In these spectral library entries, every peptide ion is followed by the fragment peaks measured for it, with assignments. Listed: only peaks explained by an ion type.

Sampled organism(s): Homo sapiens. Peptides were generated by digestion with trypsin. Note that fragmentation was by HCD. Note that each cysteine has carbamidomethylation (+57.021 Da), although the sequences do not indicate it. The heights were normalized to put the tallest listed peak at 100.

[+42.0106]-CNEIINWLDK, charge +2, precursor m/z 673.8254
102.055 : 15% <imm(E)>; 129.102 : 26% <y1-H2O>; 130.086 : 22% <y1-NH3>; 147.113 : 36% <y1>; 159.092 : 11% <imm(W)>; 175.053 : 46% <a1>;
201.123 : 13% <internal LD-CO>; 203.048 : 100% <b1>; 216.098 : 22% <internal NE-CO>; 226.082 : 55% <internal NE-H2O>; 228.134 : 11% <internal IN>; 229.118 : 6% <internal LD>;
244.093 : 90% <internal NE>; 262.140 : 38% <y2>; 301.129 : 12% <internal NW>; 317.092 : 29% <b2>; 341.220 : 9% <internal IIN>; 357.176 : 23% <internal NEI>;
375.222 : 26% <y3>; 414.213 : 31% <internal INW>; 446.134 : 52% <b3>; 527.296 : 8% <internal IINW>; 529.243 : 7% <internal NWLD>; 559.216 : 9% <b4>;
561.304 : 20% <y4>; 658.317 : 7% <y5-NH3>; 788.430 : 65% <y6>; 901.516 : 39% <y7>; 1144.598 : 14% <y9>
Probability: 99%

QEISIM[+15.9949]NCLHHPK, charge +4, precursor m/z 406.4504
110.071 : 37% <imm(H)>; 129.102 : 45% <y1-H2O>; 130.086 : 14% <y1-NH3>; 147.113 : 32% <y1>; 173.129 : 40% <internal IS-CO>; 201.124 : 16% <internal IS>;
226.155 : 25% <y2-H2O>; 230.113 : 11% <a2>; 235.119 : 22% <internal HP>; 240.098 : 26% <b2-H2O>; 241.082 : 24% <b2-NH3>; 244.166 : 100% <y2>;
247.130 : 10% <internal HH-CO>; 258.108 : 25% <b2>; 262.085 : 11% <internal M[+15.9949]N>; 275.125 : 35% <internal HH>; 353.182 : 16% <b3-H2O>; 354.165 : 17% <b3-NH3>;
363.213 : 10% <y3-H2O>; 371.193 : 21% <b3>; 381.225 : 32% <y3>; 388.210 : 15% <internal LHH>; 396.201 : 10% <y6^2>; 422.116 : 12% <internal M[+15.9949]NC>;
440.214 : 47% <b4-H2O>; 441.197 : 13% <b4-NH3>; 453.224 : 19% <y7^2>; 458.223 : 24% <b4>; 494.742 : 23% <y8-CH4SO^2>; 500.269 : 12% <y4-H2O>;
518.282 : 31% <y4>; 526.741 : 28% <y8^2>; 548.240 : 10% <internal CLHH>; 553.296 : 9% <b5-H2O>; 594.801 : 12% <y10-CH4SO^2>; 626.799 : 11% <y10^2>;
631.367 : 12% <y5>; 791.398 : 10% <y6>; 905.441 : 10% <y7>
Probability: 99%